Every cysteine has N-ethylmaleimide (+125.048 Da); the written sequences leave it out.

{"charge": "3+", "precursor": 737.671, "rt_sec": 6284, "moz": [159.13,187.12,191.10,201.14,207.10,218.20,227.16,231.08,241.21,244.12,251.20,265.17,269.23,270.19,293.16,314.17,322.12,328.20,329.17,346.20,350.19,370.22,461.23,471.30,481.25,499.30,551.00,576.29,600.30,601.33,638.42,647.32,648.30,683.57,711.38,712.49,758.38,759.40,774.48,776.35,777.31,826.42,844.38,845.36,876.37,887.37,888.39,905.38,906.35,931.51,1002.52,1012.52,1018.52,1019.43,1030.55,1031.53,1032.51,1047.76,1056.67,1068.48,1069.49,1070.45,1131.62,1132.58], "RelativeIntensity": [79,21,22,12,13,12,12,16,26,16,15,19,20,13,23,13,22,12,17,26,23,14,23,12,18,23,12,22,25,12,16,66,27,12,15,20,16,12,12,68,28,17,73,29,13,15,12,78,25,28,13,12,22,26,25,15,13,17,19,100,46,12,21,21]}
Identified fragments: 218.20 -> y2 +AK | 346.20 -> y3 +Q | 461.23 -> y4 +D | 231.08 -> y4²⁺ | 647.32 -> y6 +GE | 776.35 -> y7 +E | 905.38 -> y8 +E | 1068.48 -> y9 +Y | 269.23 -> b2 +[+42.0106]-LL | 370.22 -> b3 +T | 499.30 -> b4 +E | 600.30 -> b5 +T | 844.38 -> b7 +ED | 1030.55 -> b8 +W | 876.37 -> b14²⁺ | 201.14 -> y2-NH3 | 328.20 -> y3-H2O | 329.17 -> y3-NH3 | 758.38 -> y7-H2O | 887.37 -> y8-H2O | 251.20 -> b2-H2O | 481.25 -> b4-H2O | 711.38 -> b6-H2O | 826.42 -> b7-H2O | 241.21 -> a2 | 471.30 -> a4 | 1002.52 -> a8 | 159.13 -> imm. W | 601.33 -> b5 isotope | 648.30 -> y6 isotope | 777.31 -> y7 isotope | 845.36 -> b7 isotope | 906.35 -> y8 isotope | 1031.53 -> b8 isotope | 1069.49 -> y9 isotope
What it could be:
1. [+42.0106]-LLTETEDWLYEEGEDQAK - 0.80
Observed mass: 2209.991 Da

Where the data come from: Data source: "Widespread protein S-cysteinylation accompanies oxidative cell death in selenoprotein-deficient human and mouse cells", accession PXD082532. Species listed for the study: Homo sapiens and Mus musculus. The study asks whether disrupting selenocysteine metabolism upstream of GPX4 drives oxidative cell death, measuring protein S-cysteinylation. PSTK-knockout human HT-1080 cells and Txnrd1-knockout mouse Pfa1 cells were treated with or without buthionine sulfoximine to deplete glutathione, in the presence of liproxstatin-1, and cysteinylated, NEM-capped and unmodified cysteines were quantified in the same run. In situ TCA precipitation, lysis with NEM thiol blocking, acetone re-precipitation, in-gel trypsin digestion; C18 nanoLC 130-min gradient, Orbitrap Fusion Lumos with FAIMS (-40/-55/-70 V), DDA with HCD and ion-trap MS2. Sample conditions: extract: in-gel tryptic digest. Digestion: trypsin. Recorded with HCD fragmentation (instrument: Orbitrap Fusion Lumos). Fragment masses are of low resolution, good to about 0.5 m/z.